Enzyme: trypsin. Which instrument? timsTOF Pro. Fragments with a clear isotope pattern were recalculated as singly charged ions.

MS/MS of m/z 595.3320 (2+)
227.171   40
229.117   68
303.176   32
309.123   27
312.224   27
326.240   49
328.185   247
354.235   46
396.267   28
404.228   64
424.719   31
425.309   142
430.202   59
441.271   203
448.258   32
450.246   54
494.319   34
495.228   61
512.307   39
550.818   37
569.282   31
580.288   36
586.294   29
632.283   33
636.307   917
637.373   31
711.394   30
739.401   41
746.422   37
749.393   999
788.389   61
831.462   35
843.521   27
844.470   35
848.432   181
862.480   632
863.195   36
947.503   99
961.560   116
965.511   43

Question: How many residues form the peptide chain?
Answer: It has 10 residues.

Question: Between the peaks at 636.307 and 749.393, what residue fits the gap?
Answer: Difference 113.086, in line with leucine or isoleucine (L/I) (residue mass 113.084).

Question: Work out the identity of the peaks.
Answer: [(450.246, "y3+ +QFR"), (636.307, "y5+ +GE"), (749.393, "y6+ +L"), (862.480, "y7+ +L"), (961.560, "y8+ +V"), (229.117, "b2+ +DL"), (328.185, "b3+ +V"), (441.271, "b4+ +L"), (844.470, "y7-H2O+")]

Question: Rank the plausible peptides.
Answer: DLVLLGEQFR
Probability: 99%

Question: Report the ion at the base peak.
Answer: At m/z 749.393 the ion is y6+, which denotes the last 6 residues (LGEQFR), charge 1+.

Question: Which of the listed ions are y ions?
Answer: y3, y5, y6, y7 and y8.